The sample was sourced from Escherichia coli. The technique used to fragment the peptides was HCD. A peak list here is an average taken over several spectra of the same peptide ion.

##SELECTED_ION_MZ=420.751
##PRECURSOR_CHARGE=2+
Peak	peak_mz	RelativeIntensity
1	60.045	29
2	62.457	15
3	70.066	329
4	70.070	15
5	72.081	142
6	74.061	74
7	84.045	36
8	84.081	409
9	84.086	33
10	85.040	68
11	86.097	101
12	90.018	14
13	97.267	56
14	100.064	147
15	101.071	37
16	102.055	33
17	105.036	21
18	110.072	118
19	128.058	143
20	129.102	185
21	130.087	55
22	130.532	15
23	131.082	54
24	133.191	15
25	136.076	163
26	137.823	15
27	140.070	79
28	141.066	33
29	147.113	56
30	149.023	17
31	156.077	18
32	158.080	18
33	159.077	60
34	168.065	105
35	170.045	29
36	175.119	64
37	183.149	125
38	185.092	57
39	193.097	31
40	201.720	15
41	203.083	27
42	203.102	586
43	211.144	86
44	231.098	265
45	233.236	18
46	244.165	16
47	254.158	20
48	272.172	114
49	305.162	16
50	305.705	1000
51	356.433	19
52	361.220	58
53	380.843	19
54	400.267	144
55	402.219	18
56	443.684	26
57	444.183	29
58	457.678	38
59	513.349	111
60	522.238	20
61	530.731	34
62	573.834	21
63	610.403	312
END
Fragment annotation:
- y1+, 175.119
- y2+, 272.172
- y3+, 400.267
- y4+, 513.349
- y5+, 610.403
- y5++, 305.705
- b2+, 231.098
- y2-H2O+, 254.158
- y6-H2O++, 361.220
- a1+, 74.061
- a2+, 203.102
- int. PL-CO, 183.149
- int. PL, 211.144
- immonium P, 70.066
- immonium E-H2O, 84.045
- immonium K-NH3, 84.081
- immonium L/I, 86.097
- immonium E, 102.055
Candidate: TEPLKPR [98%]
Modified residues: none; Formula: C37H65N11O11; Explained intensity: 64%; Cleavages seen: 5 of 6; Order not fixed by the main ion series: T1-E2